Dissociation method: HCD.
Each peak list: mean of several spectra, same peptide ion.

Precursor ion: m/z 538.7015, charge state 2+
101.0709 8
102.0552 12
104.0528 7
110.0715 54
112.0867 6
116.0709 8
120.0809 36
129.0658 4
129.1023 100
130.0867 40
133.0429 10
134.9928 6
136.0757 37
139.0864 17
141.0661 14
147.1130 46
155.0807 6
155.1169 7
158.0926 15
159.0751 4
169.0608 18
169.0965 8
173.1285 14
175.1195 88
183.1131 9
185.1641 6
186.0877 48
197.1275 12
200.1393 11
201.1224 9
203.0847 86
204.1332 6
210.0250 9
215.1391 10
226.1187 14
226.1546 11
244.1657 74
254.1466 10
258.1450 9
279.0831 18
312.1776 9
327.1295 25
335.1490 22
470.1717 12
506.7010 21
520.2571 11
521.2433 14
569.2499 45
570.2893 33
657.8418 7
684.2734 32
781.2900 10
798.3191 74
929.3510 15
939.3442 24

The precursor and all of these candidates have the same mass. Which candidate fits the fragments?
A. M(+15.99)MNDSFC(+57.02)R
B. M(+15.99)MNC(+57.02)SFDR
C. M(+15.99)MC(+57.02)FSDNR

The answer is A, M(+15.99)MNDSFC(+57.02)R. b and y ions matched to peaks: 7 for A, 5 for B and 4 for C.

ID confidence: 0.90
Other candidates: MM(+15.99)NDSFC(+57.02)R - 0.10
Ion assignments (first sequence): 175.12 (y1), 798.32 (y6), 569.25 (y4), 120.08 (imm. F), 684.27 (y5), 335.15 (y2), 506.70 (precursor-CH4SO²⁺), 279.08 (b2), 929.35 (y7), 158.09 (y1-NH3), 781.29 (y6-NH3), 133.04 (imm. C(cam)), 104.05 (imm. M), 112.09 (imm. R-NH3)